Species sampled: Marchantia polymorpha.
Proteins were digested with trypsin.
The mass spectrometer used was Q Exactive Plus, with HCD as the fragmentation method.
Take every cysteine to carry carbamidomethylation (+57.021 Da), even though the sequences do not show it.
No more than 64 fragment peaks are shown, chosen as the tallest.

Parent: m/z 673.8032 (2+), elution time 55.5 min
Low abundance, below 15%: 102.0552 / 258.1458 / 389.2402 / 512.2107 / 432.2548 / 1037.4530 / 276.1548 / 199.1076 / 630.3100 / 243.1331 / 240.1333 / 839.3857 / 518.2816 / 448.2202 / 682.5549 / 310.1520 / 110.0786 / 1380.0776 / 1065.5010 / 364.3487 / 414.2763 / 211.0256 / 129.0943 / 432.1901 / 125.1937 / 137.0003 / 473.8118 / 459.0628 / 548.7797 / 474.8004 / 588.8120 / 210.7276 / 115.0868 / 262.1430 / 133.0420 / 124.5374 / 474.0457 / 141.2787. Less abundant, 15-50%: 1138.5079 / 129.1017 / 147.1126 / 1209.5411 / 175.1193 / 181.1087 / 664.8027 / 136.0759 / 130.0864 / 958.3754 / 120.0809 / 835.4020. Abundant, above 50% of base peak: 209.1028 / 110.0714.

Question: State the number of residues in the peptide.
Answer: A total of 11 residues.

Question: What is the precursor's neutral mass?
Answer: 1345.592 Da, calculated as (m/z − 1.00728) × 2.

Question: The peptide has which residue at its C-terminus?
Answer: It is lysine (K).

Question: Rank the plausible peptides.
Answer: HATSDWMELEK (prob. 99%)

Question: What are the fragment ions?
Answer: 102.0552 = imm(E) | 110.0714 = imm(H) | 129.1017 = y1-H2O | 130.0864 = y1-NH3 | 147.1126 = y1 | 181.1087 = a2 | 209.1028 = b2 | 243.1331 = int EL | 258.1458 = y2-H2O | 276.1548 = y2 | 310.1520 = b3 | 389.2402 = y3 | 512.2107 = b5 | 518.2816 = y4 | 664.8027 = precursor-H2O++ | 835.4020 = y6 | 958.3754 = b8 | 1037.4530 = y8 | 1138.5079 = y9 | 1209.5411 = y10

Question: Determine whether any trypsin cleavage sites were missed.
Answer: No.

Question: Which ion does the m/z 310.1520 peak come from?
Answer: The peak at m/z 310.1520 is the ion b3, which here means the first 3 residues (HAT), charge 1+.

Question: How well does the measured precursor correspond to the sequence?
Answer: The error is -4.0 ppm, given a calculated m/z of 673.8059.

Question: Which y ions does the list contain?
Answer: y1, y2, y3, y4, y6, y8, y9 and y10.